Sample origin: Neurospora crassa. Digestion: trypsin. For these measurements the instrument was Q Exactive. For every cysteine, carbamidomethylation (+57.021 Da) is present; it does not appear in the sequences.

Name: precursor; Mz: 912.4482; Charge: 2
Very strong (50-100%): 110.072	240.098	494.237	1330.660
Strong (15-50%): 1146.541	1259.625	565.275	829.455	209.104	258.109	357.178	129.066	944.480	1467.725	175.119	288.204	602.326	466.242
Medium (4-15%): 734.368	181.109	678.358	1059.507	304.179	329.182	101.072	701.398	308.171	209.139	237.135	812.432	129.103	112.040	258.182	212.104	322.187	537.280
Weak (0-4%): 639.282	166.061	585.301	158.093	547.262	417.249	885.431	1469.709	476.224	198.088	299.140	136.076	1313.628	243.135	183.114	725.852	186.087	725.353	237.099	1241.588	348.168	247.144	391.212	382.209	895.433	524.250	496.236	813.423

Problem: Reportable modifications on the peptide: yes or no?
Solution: Yes: acetylation on the N-terminus.

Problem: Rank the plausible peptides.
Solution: [+42.0106]-SQVHALSDDQVGQELR (confidence 0.99)

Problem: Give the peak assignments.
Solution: H immonium 110.07, b2-H2O 240.10, b4 494.24, y12 1330.66, y10 1146.54, y11 1259.63, b5 565.28, y7 829.46, int HA 209.10, b2 258.11, b3 357.18, y8 944.48, y13 1467.73, y1 175.12, y2 288.20, y5 602.33, a4 466.24, y13 2+ 734.37, int HA-CO 181.11, b6 678.36, y9 1059.51, a3 329.18, Q immonium 101.07, y6 701.40, int VHA 308.17, int VH-CO 209.14, int VH 237.14, y7-NH3 812.43, int HAL 322.19, a5 537.28, y5-NH3 585.30, y1-NH3 158.09, b5-H2O 547.26, y3 417.25, b4-H2O 476.22, y12-NH3 1313.63, int EL 243.14, y13-NH3 2+ 725.85, int GQ 186.09, y13-H2O 2+ 725.35

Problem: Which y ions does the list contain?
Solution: y1, y2, y3, y5, y6, y7, y8, y9, y10, y11, y12 and y13.

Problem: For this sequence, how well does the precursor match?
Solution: The theoretical m/z is 912.4478, which gives an error of +0.5 ppm.

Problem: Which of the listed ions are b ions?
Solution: b2, b3, b4, b5 and b6.